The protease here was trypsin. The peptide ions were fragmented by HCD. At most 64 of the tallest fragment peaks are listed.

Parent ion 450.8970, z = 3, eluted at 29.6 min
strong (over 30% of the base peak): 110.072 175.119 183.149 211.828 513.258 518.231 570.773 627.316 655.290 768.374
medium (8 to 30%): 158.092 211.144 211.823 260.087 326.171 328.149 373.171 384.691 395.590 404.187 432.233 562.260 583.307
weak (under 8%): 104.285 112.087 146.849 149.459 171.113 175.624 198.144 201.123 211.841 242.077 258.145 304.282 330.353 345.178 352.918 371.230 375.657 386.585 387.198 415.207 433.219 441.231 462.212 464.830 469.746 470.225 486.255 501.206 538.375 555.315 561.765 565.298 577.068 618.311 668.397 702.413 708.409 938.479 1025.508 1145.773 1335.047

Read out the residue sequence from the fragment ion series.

Since the precursor at m/z 450.8970 has charge 3+, its neutral mass is 1349.669 Da.

From a start of water plus a proton (19.018), the y ions read from the C-terminal end:
y1 175.119: +156.101 = R
y3 404.187: +229.068 = perhaps D + N (order unknown)
y4 518.231: +114.044 = N
y5 655.290: +137.059 = H
y6 768.374: +113.084 = L/I
y8 938.479: +170.105 = perhaps A + V, or G + L/I (order unknown)
y9 1025.508: +87.029 = S
MH+ - last y ion: 325.17 = a stretch of undetermined residues

b-ion series, N-terminus onward, starting at 1.007 (a proton):
b2 211.144: +210.137 = perhaps L/I + P (order unknown)
b3 326.171: +115.027 = D
b5 470.225: +144.054 = perhaps G + S (order unknown)
b6 583.307: +113.082 = L/I

b 470.225 plus y 938.479 differs from the neutral mass plus two protons by 57.02 = G

Reading, N- to C-terminus: <gap 210.137>DSGLLHN<gap 229.068>R (unresolved stretches are given as masses). Mass does not tell L from I, so L stands for either.

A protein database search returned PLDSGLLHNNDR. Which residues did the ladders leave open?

210.137 = PL (calculated 210.137)
229.068 = ND (calculated 229.070)
Peptide mass: 1349.669 Da (calculated).

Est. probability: 99%
Labelled peaks:
| m/z | ion |
|---|---|
| 110.072 | immonium H |
| 112.087 | immonium R-NH3 |
| 158.092 | y1-NH3 |
| 171.113 | int GL |
| 175.119 | y1 |
| 183.149 | a2 |
| 211.144 | b2 |
| 242.077 | int DSG-H2O |
| 258.145 | int SGL |
| 260.087 | int DSG |
| 326.171 | b3 |
| 328.149 | y5++ |
| 371.230 | int SGLL |
| 373.171 | int LDSG |
| 384.691 | y6++ |
| 404.187 | y3 |
| 441.231 | y7++ |
| 469.746 | y8++ |
| 470.225 | b5 |
| 501.206 | y4-NH3 |
| 513.258 | y9++ |
| 518.231 | y4 |
| 555.315 | a6 |
| 561.765 | y10-H2O++ |
| 562.260 | y10-NH3++ |
| 565.298 | b6-H2O |
| 570.773 | y10++ |
| 583.307 | b6 |
| 618.311 | y11-H2O++ |
| 627.316 | y11++ |
| 655.290 | y5 |
| 768.374 | y6 |
| 938.479 | y8 |
| 1025.508 | y9 |